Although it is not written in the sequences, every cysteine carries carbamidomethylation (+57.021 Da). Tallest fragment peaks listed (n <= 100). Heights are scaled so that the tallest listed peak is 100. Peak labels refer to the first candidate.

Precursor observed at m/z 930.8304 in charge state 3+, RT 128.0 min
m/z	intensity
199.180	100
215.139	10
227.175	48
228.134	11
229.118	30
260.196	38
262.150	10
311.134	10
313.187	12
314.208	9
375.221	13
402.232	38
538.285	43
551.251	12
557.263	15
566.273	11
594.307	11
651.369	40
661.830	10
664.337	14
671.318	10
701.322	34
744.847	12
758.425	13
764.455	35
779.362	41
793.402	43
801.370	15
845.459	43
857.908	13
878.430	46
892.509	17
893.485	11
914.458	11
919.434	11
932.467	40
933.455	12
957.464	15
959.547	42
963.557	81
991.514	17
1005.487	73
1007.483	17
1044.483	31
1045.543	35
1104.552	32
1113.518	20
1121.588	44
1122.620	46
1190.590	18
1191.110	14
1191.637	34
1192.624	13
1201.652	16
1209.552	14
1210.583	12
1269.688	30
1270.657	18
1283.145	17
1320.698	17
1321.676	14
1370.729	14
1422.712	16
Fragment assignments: 199.180: a2; 963.557: y8; 1005.487: b18-NH3++; 227.175: b2; 538.285: y4; 651.369: y5; 260.196: y2; 764.455: y6; 1270.657: b11; 1190.590: y20++; 1320.698: y11; 892.509: y7; 857.908: b15++; 375.221: y3; 313.187: int(LAQ); 914.458: b16++; 314.208: b3
Peptide call: LISPPPHHDIYSIEDLAQLIYDLK (confidence 0.99)
Chemical formula: C130H200N30O38
Calculated monoisotopic mass: 2789.4640 Da
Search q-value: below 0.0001
Source protein: Glutamate synthase large subunit (gltB, A0AAX1K0V6)
Protein positions: 964-987
Species: Streptococcus mutans
Neutral mass: 2789.469 Da
Stretches of unproven order: P5-Y11, S12-I13, E14-D15, L23-K24

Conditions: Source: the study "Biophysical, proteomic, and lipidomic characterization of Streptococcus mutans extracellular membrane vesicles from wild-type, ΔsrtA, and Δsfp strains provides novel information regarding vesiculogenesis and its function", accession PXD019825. The sample was sourced from Streptococcus mutans serotype C. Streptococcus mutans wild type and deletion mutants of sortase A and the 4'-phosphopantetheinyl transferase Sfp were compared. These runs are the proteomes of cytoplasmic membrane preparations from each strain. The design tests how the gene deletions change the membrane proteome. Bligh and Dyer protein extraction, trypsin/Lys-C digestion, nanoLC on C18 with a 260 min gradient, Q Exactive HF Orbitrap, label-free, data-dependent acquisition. The sample: material: cytoplasmic membrane; medium: Terleckyj defined medium; genotype: srtA deletion. Peptides were produced with trypsin as the protease. Instrument: Q Exactive HF.